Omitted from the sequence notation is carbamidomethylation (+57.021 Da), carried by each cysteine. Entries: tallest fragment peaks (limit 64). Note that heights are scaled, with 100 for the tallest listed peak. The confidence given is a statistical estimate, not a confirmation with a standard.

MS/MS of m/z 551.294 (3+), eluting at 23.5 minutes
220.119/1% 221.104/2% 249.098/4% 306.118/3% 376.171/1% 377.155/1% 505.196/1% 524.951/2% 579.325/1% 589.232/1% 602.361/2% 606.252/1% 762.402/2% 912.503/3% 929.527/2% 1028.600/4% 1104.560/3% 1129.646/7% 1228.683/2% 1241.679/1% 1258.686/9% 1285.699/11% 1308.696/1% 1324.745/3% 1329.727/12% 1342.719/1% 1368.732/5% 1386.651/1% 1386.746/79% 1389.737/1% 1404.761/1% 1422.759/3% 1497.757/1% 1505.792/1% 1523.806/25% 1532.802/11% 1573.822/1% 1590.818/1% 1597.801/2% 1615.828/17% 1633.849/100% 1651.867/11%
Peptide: QHGAETVGNRGGLVRT - 99%
Monoisotopic mass: 1650.8550 Da
Explained intensity: 53%
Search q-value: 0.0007
Precursor neutral mass: 1650.860 Da
Cleavage: one end was not made by the enzyme
Residues the ladder does not order: G8-R10, G11-R15
Marked peaks:
220.119/1% [?] 221.104/2% [?] 249.098/4% [b2-NH3] 306.118/3% [b3-NH3] 376.171/1% [b4-H2O] 377.155/1% [b4-NH3] 505.196/1% [?] 524.951/2% [?] 579.325/1% [?] 589.232/1% [?] 602.361/2% [y6] 606.252/1% [?] 762.402/2% [y15++] 912.503/3% [y9-NH3] 929.527/2% [y9] 1028.600/4% [y10] 1104.560/3% [?] 1129.646/7% [y11] 1228.683/2% [?] 1241.679/1% [?] 1258.686/9% [y12] 1285.699/11% [?] 1308.696/1% [?] 1324.745/3% [?] 1329.727/12% [y13] 1342.719/1% [?] 1368.732/5% [y14-H2O] 1386.651/1% [?] 1386.746/79% [y14] 1389.737/1% [?] 1404.761/1% [?] 1422.759/3% [?] 1497.757/1% [?] 1505.792/1% [y15-H2O] 1523.806/25% [y15] 1532.802/11% [b15] 1573.822/1% [?] 1590.818/1% [?] 1597.801/2% [?] 1615.828/17% [?] 1633.849/100% [?] 1651.867/11% [prec]

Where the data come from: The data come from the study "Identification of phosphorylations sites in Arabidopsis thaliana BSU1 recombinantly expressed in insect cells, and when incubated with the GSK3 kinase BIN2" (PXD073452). The analysed material came from Arabidopsis thaliana. The protease here was chymotrypsin.